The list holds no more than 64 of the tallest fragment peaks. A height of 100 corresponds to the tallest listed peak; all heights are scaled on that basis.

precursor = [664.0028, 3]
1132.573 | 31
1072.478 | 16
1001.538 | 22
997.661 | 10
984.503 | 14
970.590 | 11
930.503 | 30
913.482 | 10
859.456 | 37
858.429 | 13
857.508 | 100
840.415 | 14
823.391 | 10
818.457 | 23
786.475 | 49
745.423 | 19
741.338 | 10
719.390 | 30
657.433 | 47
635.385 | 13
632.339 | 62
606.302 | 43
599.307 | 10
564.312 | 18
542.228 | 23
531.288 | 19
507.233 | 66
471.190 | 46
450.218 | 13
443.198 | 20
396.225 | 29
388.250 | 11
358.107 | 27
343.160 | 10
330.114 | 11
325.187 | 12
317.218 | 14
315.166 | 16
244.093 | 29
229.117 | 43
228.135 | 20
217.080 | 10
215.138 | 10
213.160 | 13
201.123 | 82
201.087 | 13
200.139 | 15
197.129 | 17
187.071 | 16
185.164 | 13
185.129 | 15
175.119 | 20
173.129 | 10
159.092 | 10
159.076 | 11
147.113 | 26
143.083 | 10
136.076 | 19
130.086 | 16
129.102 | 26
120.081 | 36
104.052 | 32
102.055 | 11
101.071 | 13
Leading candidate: DLTDTVNVMAANLTEQVR [almost certain, 99%]
Mass error: +1.4 ppm | Intensity explained: 33% | Bond coverage: 9 of 17 | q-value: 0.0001 | Precursor neutral mass: 1988.987 Da
Peak identities:
y1: 175.119
y4: 531.288
y5: 632.339
y6: 745.423
y7: 859.456
y8: 930.503
y9: 1001.538
y10: 1132.573
b2: 229.117
b8: 858.429
y8-NH3: 913.482
y9-NH3: 984.503
b7-H2O: 741.338
b8-H2O: 840.415
a2: 201.123
internal TVN: 315.166
immonium Q: 101.071
immonium E: 102.055
immonium M: 104.052
Probable co-eluting peptide: DAGVTAAEIDEVVLVGGMSR/3 at m/z 663.67, with b2 187.071, b3 244.093, b4 343.160, y5 507.233, y6 606.302, y7 719.390, y8 818.457, b11 1072.478

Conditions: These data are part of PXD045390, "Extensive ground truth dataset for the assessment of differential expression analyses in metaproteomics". The protein sample was treated with trypsin for digestion. Fragmentation was carried out by HCD, with Orbitrap Exploris 480 as the instrument.